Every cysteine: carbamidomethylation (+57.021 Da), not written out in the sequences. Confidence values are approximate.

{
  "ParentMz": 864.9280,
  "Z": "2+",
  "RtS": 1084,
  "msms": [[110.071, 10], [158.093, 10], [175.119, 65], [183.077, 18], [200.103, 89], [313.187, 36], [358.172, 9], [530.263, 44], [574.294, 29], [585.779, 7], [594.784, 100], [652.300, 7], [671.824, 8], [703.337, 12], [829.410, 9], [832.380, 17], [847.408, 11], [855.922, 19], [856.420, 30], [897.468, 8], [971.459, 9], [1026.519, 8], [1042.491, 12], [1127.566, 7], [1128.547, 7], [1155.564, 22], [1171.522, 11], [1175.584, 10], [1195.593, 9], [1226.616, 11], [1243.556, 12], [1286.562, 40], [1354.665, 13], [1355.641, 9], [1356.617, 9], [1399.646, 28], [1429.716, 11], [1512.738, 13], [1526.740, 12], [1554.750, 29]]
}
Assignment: AQIIDEAREEAQAER
ID confidence: very high
Mods: none
Elemental formula: C70H117N23O28
Error: -1.4 ppm
Bonds covered: 11 of 14
Order taken from the database: A7-R8, A11-Q12, A13-E14
Identified fragments: y_1 at 175.119, y_5 at 574.294, y_6 at 703.337, y_7 at 832.380, y_9^2 at 530.263, y_10^2 at 594.784, y_11^2 at 652.300, y_14^2 at 829.410, b_2 at 200.103, b_3 at 313.187, b_9 at 1026.519, b_10 at 1155.564, b_12 at 1354.665, b_14 at 1554.750, y_1-NH3 at 158.093, y_3-NH3 at 358.172, y_8-NH3 at 971.459, y_9-NH3 at 1042.491, y_10-H2O^2 at 585.779, y_11-NH3 at 1286.562, y_12-NH3 at 1399.646, y_13-NH3 at 1512.738, b_2-NH3 at 183.077, a_10 at 1127.566, a_14 at 1526.740, prec-H2O^2 at 855.922, prec-NH3^2 at 856.420

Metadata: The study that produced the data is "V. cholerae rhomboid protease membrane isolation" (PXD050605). Sample: Vibrio cholerae O1 biovar El Tor str. N16961. Sample details: strain: N16961; material: membrane fraction; fraction: gel band 10. Cleaved with trypsin. Analysis was carried out on Orbitrap Fusion Lumos.